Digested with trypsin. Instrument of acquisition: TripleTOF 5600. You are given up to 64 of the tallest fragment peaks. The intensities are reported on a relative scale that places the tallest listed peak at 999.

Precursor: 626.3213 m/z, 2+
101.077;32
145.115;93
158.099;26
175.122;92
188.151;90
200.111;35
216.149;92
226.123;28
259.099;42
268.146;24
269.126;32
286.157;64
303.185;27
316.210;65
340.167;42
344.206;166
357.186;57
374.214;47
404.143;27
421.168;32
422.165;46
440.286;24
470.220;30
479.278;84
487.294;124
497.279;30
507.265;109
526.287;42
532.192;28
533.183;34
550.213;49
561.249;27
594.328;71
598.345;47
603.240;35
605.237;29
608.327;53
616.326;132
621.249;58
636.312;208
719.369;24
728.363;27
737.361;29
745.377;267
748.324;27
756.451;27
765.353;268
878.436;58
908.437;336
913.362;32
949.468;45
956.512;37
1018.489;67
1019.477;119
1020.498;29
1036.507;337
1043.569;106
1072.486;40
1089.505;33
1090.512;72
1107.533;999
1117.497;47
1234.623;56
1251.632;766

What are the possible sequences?
(itraq4)-AQYEEIAQR
Probability: 99%
Could also be: -

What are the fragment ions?
mz,ion
175.122,y1
188.151,a1
216.149,b1
316.210,a2
344.206,b2
357.186,y3-NH3
374.214,y3
421.168,QYE internal
479.278,a3
487.294,y4
507.265,b3
550.213,QYEE internal
636.312,b4
728.363,y6-NH3
737.361,a5
745.377,y6
748.324,b5-NH3
765.353,b5
878.436,b6
908.437,y7
949.468,b7
1018.489,y8-H2O
1019.477,y8-NH3
1036.507,y8